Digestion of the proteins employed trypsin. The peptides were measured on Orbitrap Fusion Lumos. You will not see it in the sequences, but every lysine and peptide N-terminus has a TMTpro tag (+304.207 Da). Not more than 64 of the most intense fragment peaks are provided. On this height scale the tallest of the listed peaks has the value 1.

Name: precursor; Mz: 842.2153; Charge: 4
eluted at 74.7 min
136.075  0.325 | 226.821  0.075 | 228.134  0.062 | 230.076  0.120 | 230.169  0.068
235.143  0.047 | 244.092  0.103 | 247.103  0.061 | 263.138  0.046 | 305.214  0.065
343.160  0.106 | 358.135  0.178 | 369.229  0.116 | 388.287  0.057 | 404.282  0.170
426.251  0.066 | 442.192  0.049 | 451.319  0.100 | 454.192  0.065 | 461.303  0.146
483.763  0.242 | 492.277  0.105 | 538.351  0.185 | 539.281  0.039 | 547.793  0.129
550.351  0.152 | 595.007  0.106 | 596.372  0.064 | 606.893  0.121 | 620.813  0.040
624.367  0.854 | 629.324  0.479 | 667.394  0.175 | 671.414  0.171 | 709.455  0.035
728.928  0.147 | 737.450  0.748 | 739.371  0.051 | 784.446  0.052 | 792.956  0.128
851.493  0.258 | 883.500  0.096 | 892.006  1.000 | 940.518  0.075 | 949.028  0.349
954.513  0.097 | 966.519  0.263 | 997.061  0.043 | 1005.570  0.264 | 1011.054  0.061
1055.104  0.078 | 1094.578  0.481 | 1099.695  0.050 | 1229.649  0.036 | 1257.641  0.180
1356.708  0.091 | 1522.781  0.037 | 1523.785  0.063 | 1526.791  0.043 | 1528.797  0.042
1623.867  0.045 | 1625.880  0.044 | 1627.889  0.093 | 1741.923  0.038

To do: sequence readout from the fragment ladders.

The precursor m/z of 842.2153 at charge 4+ translates to a neutral mass of 3364.832 Da.

Beginning at water plus a proton (19.018), read the y ions from the C-terminus:
y1 451.319: +432.301 = K(+304.21)
y2 538.351: +87.032 = S
y3 667.394: +129.043 = E
y4 1099.695: +432.301 = K(+304.21)
From the final y ion to the whole peptide (MH+): 2266.14 = a stretch of undetermined residues

Reading from the N-terminal end, the b series starts at a proton (1.007):
b1 404.282: +403.275 = V with the terminal +304.21
b2 461.303: +57.021 = G
b3 624.367: +163.064 = Y
b4 737.450: +113.083 = L/I
b5 851.493: +114.043 = N
b6 966.519: +115.026 = D
b7 1094.578: +128.059 = Q
b8 1257.641: +163.063 = Y
b9 1356.708: +99.067 = V

From b 1356.708, y 1099.695 and the neutral mass: 910.44 = a stretch of undetermined residues

Result: VGYLNDQYV(910.44 Da)KESK, incomplete where a mass is shown. Any L could be I.

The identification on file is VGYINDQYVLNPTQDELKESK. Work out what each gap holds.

910.44 Da is LNPTQDEL, whose residues add up to 910.440.
Peptide mass: 3364.834 Da (calculated).

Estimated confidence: secure
Interpreted peaks: 136.075 is immonium Y; 228.134 is int IN; 230.076 is int ND; 235.143 is int YV-CO; 244.092 is int DQ; 263.138 is int YV; 305.214 is whole tag; 343.160 is int IND; 358.135 is int NDQ; 404.282 is b1; 442.192 is int PTQD; 451.319 is y1; 461.303 is b2; 538.351 is y2; 550.351 is y4++; 595.007 is y10+++; 596.372 is a3; 606.893 is y5++; 624.367 is b3; 667.394 is y3; 671.414 is y6++; 709.455 is a4; 728.928 is y7++; 737.450 is b4; 784.446 is y8-NH3++; 792.956 is y8++; 851.493 is b5; 883.500 is y10-NH3++; 892.006 is y10++; 940.518 is y11-NH3++; 949.028 is y11++; 966.519 is b6; 997.061 is y12-NH3++; 1005.570 is y12++; 1055.104 is y13++; 1094.578 is b7; 1099.695 is y4; 1229.649 is a8; 1257.641 is b8; 1356.708 is b9